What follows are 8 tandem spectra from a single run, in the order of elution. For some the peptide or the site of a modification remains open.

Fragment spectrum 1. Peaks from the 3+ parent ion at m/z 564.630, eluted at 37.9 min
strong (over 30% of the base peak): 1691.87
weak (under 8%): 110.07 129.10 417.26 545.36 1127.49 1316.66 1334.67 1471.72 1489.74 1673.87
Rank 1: RLFKQDTSSSTTHLA - 60%; something else - 40%
What each peak is:
1691.87: prec
110.07: immonium H
1489.74: b13
1334.67: b12-H2O
417.26: b3
545.36: b4
1471.72: b13-H2O

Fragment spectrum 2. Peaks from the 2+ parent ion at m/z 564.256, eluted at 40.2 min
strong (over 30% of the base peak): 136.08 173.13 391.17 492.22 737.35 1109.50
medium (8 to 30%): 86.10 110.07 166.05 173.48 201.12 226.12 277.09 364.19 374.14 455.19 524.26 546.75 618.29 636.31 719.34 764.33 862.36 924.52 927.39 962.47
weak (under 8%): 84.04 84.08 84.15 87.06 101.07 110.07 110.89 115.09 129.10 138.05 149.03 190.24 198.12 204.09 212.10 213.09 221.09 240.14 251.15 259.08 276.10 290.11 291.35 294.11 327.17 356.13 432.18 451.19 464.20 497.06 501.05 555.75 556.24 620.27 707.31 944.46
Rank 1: SLYGSQTPQM(+15.99) - 99%
What each peak is:
391.17: y3
492.22: y4
737.35: b7
173.13: a2
136.08: immonium Y
166.05: y1
962.47: b9
636.31: b6
226.12: int(PQ)
201.12: b2
764.33: y7
927.39: y8
86.10: immonium L/I
618.29: b6-H2O
374.14: y3-NH3
364.19: b3
277.09: y2-NH3
719.34: b7-H2O
276.10: y2-H2O
327.17: y3-CH4SO
294.11: y2
84.04: immonium Q-NH3
101.07: immonium Q
707.31: y6
944.46: b9-H2O
198.12: int(PQ-CO)
620.27: y5
221.09: int(YG)
555.75: prec-NH3²⁺

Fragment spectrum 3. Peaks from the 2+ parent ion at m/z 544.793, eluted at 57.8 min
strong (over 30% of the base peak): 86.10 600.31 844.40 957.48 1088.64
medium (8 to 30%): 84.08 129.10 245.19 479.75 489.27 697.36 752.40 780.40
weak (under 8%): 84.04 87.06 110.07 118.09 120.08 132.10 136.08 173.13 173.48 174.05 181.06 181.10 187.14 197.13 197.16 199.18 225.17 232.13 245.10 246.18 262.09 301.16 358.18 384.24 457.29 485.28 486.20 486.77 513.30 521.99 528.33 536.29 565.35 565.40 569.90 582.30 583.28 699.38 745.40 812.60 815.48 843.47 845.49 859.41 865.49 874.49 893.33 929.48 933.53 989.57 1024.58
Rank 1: RLNTDPM(+15.99)LL - 99%
What each peak is:
844.40: b7
600.31: b5
957.48: b8
86.10: immonium L/I
697.36: b6
245.19: y2
780.40: b7-CH4SO
489.27: y4
929.48: a8
485.28: b4
132.10: y1
245.10: int(PM(+15.99))
384.24: b3
582.30: b5-H2O
583.28: b5-NH3
87.06: immonium N
358.18: int(PM(+15.99)L)
457.29: a4

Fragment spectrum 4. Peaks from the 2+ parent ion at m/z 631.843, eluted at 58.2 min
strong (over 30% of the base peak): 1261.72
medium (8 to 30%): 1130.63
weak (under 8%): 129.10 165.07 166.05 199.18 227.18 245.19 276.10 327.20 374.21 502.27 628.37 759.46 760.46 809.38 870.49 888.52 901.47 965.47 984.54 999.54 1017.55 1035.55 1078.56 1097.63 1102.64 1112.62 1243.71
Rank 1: ALLGVERASSLM(+15.99) - 90%
What each peak is:
965.47: y9
1078.56: y10
1097.63: b11
901.47: y9-CH4SO
809.38: y7
166.05: y1
984.54: b10

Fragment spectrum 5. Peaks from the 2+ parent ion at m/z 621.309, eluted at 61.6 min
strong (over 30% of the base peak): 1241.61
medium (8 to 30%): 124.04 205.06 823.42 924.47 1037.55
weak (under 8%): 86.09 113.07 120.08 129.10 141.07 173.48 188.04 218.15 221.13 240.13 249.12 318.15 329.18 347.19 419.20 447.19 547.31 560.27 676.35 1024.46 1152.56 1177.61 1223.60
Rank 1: GM(+15.99)ITFESIEKA - 99%
What each peak is:
1241.61: prec
924.47: y8
1037.55: y9
205.06: b2
823.42: y7
1024.46: b9
1152.56: b10
218.15: y2
676.35: y6
318.15: b3
347.19: y3
86.09: immonium L/I
419.20: b4
547.31: y5
120.08: immonium F
329.18: y3-H2O
141.07: b2-CH4SO

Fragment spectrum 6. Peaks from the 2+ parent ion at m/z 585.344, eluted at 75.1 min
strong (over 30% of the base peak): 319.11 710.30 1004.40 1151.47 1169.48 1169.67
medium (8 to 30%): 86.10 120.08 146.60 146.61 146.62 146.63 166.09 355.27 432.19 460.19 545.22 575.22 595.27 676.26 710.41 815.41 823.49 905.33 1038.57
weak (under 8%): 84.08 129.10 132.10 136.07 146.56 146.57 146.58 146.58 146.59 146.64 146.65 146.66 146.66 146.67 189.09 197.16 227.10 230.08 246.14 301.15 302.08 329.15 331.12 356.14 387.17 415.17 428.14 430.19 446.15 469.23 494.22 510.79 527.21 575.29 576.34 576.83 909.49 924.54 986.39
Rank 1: KILPEEITNL - 90%
What each peak is:
1169.67: prec
815.41: y7
86.10: immonium L/I
355.27: b3
710.41: b6
823.49: b7
1038.57: b9
924.54: b8
132.10: y1
576.83: prec-NH3²⁺
576.34: prec-H2O²⁺
510.79: b9-H2O²⁺
246.14: y2
84.08: immonium K-NH3

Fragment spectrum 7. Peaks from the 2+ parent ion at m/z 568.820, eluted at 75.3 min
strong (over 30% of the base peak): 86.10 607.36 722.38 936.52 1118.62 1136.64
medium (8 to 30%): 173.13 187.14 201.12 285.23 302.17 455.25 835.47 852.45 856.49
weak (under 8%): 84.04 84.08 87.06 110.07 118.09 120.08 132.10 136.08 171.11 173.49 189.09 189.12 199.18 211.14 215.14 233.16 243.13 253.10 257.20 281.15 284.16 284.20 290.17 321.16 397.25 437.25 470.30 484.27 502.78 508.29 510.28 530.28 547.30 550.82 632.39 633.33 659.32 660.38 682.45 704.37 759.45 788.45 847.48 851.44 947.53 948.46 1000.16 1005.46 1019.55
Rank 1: SLTIDGIRYV - 99%
What each peak is:
1136.64: prec
936.52: y8
722.38: y6
86.10: immonium L/I
607.36: y5
835.47: y7
173.13: a2
201.12: b2
187.14: int(LT-CO)
856.49: b8
302.17: b3
437.25: y3
284.16: b3-H2O
136.08: immonium Y
171.11: int(GI)
397.25: b4-H2O
281.15: y2
215.14: int(LT)
510.28: b9²⁺
530.28: b5
704.37: y6-H2O
118.09: y1
1019.55: b9
Probable co-eluting peptide: RVFSGLVSTGL, charge 2, m/z 568.33; its peaks: y1 132.10, y2 189.12, y3 290.17, b5 547.30, b6 660.38, b7 759.45, b9 947.53

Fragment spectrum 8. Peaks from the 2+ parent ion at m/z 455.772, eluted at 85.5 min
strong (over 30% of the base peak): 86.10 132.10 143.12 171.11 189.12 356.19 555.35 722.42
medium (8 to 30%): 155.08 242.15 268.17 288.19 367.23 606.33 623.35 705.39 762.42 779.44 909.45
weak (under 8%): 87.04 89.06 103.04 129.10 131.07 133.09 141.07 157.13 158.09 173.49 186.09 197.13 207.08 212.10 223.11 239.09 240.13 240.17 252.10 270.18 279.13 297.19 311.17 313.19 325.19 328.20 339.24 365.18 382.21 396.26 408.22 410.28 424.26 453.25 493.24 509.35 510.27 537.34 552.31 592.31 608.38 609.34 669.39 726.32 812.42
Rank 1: GLANPGLVGL - 99%
What each peak is:
555.35: y6
86.10: immonium L/I
143.12: a2
189.12: y2
722.42: b8
132.10: y1
171.11: b2
356.19: b4
268.17: int(PGL)
623.35: b7
779.44: b9
705.39: b8-NH3
155.08: int(PG)
606.33: b7-NH3
242.15: b3
367.23: int(PGLV)
288.19: y3
762.42: b9-NH3
510.27: b6
424.26: int(PGLVG)
186.09: int(AN)
493.24: b6-NH3
212.10: int(NP)
669.39: y7
453.25: b5
328.20: a4
158.09: int(AN-CO)
270.18: y3-H2O
382.21: int(NPGL)

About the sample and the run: Organism(s): Homo sapiens. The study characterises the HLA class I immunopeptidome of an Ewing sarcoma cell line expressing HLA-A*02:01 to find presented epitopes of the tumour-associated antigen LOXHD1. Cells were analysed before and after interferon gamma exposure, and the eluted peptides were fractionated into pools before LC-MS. Recorded for this sample: run type: fraction series; strain: SK-N-MC expressing HLA-A*02:01; material: cells; health: Ewing sarcoma; treatment: untreated; extract: HLA class I peptides (bb7.2 immunoprecipitation); fraction: 5. No protease was used to prepare these peptides. Data were collected on Orbitrap Fusion.